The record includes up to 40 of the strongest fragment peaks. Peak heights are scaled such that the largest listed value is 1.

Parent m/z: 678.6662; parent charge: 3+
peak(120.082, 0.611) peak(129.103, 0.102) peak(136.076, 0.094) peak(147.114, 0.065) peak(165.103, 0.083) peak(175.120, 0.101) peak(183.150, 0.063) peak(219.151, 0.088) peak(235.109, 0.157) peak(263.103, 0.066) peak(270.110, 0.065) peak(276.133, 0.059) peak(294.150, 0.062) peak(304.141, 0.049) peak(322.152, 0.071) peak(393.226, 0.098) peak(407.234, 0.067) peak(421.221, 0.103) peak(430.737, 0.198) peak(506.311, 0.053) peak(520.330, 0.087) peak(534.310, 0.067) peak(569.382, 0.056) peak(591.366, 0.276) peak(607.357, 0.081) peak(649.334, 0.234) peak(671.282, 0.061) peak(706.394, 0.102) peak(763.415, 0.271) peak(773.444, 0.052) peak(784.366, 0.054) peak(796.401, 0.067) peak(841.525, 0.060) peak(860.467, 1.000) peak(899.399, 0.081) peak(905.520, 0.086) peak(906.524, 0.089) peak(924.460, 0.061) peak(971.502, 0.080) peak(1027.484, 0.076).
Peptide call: VC(triox)PSHVLDFQPGDAFVVR, 80%
Explained peaks:
| m/z | ion |
|---|---|
| 175.120 | y1 |
| 520.330 | y4 |
| 591.366 | y5 |
| 706.394 | y6 |
| 763.415 | y7 |
| 860.467 | y8 |
| 430.737 | y8++ |
| 671.282 | b6 |
| 784.366 | b7 |
| 899.399 | b8 |
| 971.502 | y9-NH3 |
| 235.109 | int(DF-CO) |
| 263.103 | int(DF) |
| 270.110 | int(PGD) |
| 304.141 | int(PSH-H2O) |
| 322.152 | int(PSH) |
| 421.221 | int(PSHV) |
| 534.310 | int(PSHVL) |
| 649.334 | int(PSHVLD) |
| 120.082 | immonium F |

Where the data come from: This one is from Arabidopsis thaliana. Experimental condition: strain: Col-0; genotype: wild type; material: seedlings (cotyledons); treatment: none (no lincomycin); time: 6 days after sowing; extract: soluble protein fraction. The proteins were cleaved with trypsin. Instrument: Q Exactive.